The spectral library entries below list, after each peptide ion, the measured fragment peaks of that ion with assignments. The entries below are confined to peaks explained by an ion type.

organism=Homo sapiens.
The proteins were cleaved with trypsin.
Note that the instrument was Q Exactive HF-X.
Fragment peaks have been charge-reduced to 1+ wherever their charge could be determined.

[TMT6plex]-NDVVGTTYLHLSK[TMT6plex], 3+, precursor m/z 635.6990
(1192.639, 778) b9,
(1079.558, 1036) b8,
(1061.547, 505) b8-H2O,
(916.494, 1377) b7,
(898.483, 2114) b7-H2O,
(815.446, 989) b6,
(797.434, 491) b6-H2O,
(714.399, 1200) b5,
(713.451, 3348) y4,
(657.377, 1766) b4,
(576.392, 4202) y3,
(558.305, 1830) b3,
(463.308, 5433) y2,
(459.240, 1639) b2,
(376.275, 6581) y1,
(230.170, 9999) intact tag,
(223.155, 980) y2-H2O^2,
(136.076, 3287) imm. Y,
(110.071, 6313) imm. H
Certainty: very strong

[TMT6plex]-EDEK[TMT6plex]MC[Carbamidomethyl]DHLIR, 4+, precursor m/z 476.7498
(1903.978, 2867) prec,
(1503.699, 764) b8,
(1475.699, 1714) a8,
(1366.638, 7344) b7,
(1091.579, 2391) b5,
(1063.586, 2215) a5,
(960.540, 7016) b4,
(932.545, 2001) a4,
(813.403, 1217) y6,
(653.373, 1190) y5,
(603.282, 1118) b3,
(538.346, 5950) y4,
(474.240, 3676) b2,
(401.287, 5946) y3,
(359.213, 757) b1,
(288.203, 3635) y2,
(271.176, 899) y2-NH3,
(230.170, 9999) intact tag,
(175.119, 6299) y1,
(158.092, 700) y1-NH3,
(133.043, 955) imm. C(cam),
(110.071, 9474) imm. H,
(104.053, 1590) imm. M,
(102.055, 3190) imm. E
Certainty: very strong